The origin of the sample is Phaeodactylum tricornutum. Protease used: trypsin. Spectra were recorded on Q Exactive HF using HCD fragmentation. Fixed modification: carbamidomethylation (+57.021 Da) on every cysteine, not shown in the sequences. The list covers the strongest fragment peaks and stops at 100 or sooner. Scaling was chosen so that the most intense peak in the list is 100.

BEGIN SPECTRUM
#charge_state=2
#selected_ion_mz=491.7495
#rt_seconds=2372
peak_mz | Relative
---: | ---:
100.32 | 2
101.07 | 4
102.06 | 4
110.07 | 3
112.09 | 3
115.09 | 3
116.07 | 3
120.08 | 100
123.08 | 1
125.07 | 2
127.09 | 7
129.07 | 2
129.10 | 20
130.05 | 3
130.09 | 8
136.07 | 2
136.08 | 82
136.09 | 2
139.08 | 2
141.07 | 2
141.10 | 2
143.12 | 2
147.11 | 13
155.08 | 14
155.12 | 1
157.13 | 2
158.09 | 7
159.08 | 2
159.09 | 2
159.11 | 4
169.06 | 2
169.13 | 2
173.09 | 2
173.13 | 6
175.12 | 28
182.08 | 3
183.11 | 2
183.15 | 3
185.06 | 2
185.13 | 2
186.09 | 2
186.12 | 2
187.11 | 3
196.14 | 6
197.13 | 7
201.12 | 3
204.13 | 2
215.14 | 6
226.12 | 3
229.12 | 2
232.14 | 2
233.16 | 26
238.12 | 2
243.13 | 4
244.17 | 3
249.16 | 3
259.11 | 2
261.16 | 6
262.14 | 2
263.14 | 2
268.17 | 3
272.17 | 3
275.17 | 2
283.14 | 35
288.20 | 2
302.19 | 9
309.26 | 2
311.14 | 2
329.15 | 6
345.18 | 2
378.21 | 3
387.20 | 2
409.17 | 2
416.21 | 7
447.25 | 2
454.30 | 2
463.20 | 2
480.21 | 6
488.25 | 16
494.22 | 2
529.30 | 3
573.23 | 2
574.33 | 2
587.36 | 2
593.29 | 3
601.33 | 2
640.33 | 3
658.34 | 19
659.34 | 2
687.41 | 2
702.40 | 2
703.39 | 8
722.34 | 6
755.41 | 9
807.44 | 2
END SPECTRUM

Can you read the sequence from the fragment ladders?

For the precursor at m/z 491.7495 in charge state 2+, the neutral mass is 981.484 Da.

Series: y; read from: C-terminus; start: water plus a proton (19.018):
y1 147.11: +128.09 = K
y2 262.14: +115.03 = D
y3 409.17: +147.03 = M(+15.99)
y4 480.21: +71.04 = A
y5 593.29: +113.08 = L/I
y6 722.34: +129.05 = E
Mass difference, last y ion to MH+: 260.15 = perhaps F + L/I (order unknown)

b series, N-terminal end first, starting from the mass of a proton (1.007):
b2 261.16: +260.15 = perhaps F + L/I (order unknown)
b 574.33: +313.17 = an open gap
The gap from the last b ion to the whole peptide (MH+, less water) is 390.15, which corresponds to an open gap

Combined: [260.15]ELAM(ox)DK. These steps give only the mass of each gap. I and L are not distinguished.

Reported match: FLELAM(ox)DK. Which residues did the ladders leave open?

Gap 260.15 -> FL (260.152)
Calculated mass 981.484 Da; observed 981.484 Da.

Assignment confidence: near certain
Matched peaks: 120.08 Imm-F, 233.16 a2+, 129.10 y1-H2O+, 147.11 y1+, 130.09 y1-NH3+, 416.21 y4-CH4SO+, 261.16 b2+, 722.34 y6+, 480.21 y4+, 102.06 Imm-E, 593.29 y5+, 529.30 y5-CH4SO+, 345.18 y3-CH4SO+, 409.17 y3+, 262.14 y2+, 574.33 b5+